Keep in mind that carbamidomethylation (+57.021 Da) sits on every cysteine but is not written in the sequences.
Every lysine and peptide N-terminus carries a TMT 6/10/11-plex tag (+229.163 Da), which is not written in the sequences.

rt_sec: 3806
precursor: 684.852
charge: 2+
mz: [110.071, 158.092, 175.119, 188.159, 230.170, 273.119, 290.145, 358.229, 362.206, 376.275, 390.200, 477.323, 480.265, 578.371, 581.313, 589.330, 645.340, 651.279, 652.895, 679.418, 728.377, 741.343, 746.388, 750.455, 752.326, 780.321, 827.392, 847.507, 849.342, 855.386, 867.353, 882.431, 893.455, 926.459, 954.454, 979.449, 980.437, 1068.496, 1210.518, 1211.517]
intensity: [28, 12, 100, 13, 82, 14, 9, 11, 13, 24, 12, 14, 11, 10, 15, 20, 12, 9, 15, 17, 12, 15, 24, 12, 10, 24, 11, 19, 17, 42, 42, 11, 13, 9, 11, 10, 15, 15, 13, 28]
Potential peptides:
1. QESATFVSDR [almost certain, 99%]
Modifications: only the fixed ones; Theoretical neutral mass: 1367.6884 Da; Share of listed intensity explained: 38%; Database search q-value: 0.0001; Observed mass: 1367.689 Da
Interpreted peaks: {"y1": 175.12, "y2": 290.15, "y8": 882.43, "b1": 358.23, "b4": 645.34, "b5": 746.39, "b6": 893.46, "y1-17": 158.09, "y2-17": 273.12, "b5-18": 728.38, "cleaved tag": 230.17}
Further peaks fit a co-eluting peptide: SYTCNVNHPATTTK/3 at m/z 684.69, with y1 376.28, y2 477.32, b2 480.27, y3 578.37, b3 581.31, y4 679.42, b4 741.34, y5 750.46, y6 847.51, b5 855.39, b6 954.45, b7 1068.50

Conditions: organism=Sus scrofa domesticus. Sample details: material: lung tissue; tmt mix: control and hydrogen sulfide inhalation lung samples; fraction: fraction 4. Enzymatic digestion was performed using trypsin. Instrument used: Orbitrap Fusion Lumos. Fragmentation used: HCD.